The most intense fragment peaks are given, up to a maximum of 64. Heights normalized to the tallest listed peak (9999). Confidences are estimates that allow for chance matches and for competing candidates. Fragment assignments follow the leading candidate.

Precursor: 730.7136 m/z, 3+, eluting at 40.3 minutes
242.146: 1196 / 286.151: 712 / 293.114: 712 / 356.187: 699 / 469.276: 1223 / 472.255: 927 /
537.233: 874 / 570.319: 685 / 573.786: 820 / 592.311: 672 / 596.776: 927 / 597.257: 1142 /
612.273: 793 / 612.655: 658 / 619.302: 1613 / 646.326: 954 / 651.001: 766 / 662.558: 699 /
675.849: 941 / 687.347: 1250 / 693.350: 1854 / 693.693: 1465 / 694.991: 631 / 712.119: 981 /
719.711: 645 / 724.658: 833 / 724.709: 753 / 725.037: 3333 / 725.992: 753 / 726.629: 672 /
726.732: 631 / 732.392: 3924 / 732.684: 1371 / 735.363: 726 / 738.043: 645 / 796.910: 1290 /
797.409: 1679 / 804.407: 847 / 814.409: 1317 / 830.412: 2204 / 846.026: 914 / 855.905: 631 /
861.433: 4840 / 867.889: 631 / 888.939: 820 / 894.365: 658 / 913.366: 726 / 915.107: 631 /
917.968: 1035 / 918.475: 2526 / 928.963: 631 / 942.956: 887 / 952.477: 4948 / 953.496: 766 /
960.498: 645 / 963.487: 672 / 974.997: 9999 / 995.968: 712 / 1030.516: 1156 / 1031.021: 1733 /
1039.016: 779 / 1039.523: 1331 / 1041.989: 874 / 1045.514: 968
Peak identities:
- 952.477: y(8)
- 619.302: y(11)^2 +N(deam)GI
- 675.849: y(12)^2 +L
- 732.392: y(13)^2 +L
- 796.910: y(14)^2 +E
- 861.433: y(15)^2 +E
- 917.968: y(16)^2 +I
- 974.997: y(17)^2 +N
- 1039.016: y(18)^2 +Q
- 242.146: b(2) +IQ
- 356.187: b(3) +N
- 469.276: b(4) +I
- 1030.516: y(18)-NH3^2
- 724.709: prec-H2O^3
- 725.037: prec-NH3^3
- 797.409: y(14)^2 13C
- 1031.021: y(18)-NH3^2 13C
- 1039.523: y(18)^2 13C
Candidates: {"IQNIEELLN(deam)GIKDFTEGQK": "probable"}
Molecular formula: C96H156N24O34
Calculated mass: 2189.1216 Da
Share of listed intensity explained: 50%
Backbone bonds with an ion: 9 of 18
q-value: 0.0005
Measured neutral mass: 2189.119 Da
Order not shown by the fragments: N9-I11, K12-K19

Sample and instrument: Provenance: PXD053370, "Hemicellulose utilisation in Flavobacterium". Organism: Flavobacterium sp. F52. Recorded for this sample: strain: DSM2064 (UW101); material: whole cells; medium: minimal A medium with xyloglucan. The protease here was trypsin. Instrument | Orbitrap Fusion.